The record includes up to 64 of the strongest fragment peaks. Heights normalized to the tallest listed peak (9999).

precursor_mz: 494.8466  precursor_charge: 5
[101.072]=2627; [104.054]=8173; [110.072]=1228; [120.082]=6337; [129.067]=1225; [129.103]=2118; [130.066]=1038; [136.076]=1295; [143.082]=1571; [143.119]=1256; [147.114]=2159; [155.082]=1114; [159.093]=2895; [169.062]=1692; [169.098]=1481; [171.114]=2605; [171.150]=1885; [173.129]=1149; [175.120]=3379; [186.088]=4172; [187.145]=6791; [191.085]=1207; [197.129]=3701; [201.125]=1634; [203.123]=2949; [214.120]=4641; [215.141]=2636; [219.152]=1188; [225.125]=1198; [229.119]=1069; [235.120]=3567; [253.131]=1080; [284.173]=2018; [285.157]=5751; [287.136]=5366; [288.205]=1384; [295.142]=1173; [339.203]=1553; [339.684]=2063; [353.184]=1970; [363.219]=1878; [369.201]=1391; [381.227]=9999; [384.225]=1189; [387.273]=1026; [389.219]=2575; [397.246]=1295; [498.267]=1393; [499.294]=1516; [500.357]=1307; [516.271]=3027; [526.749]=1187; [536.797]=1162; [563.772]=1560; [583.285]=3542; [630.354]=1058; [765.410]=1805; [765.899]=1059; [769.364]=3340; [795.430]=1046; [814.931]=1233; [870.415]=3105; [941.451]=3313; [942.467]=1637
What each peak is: y1 +K 147.11, y2 +H 284.17, y3 +P 381.23, y5 +SD 583.29, y6 +W 769.36, y7 +T 870.42, y8 +A 941.45, y10++ +GQ 563.77, b2 +VN 214.12, b3 +A 285.16, b4 +V 384.23, b5 +N 498.27, y1-H2O 129.10, y3-H2O 363.22, y9-NH3++ 526.75, internal PTVV 397.25, immonium Q 101.07, immonium M 104.05, immonium H 110.07, immonium W 159.09
Best match: VNAVNPTVVMTSMGQATWSDPHK, probability 0.99
Chemical formula: C106H168N30O34S2; Precursor mass error: +7.5 ppm; Cleavages seen: 12 of 22; Protein's organism: Homo sapiens

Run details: The sample material stems from Homo sapiens. The sample: method: Q Exactive, LC-MS/MS. The proteins had been digested by trypsin. Ion dissociation was performed by HCD.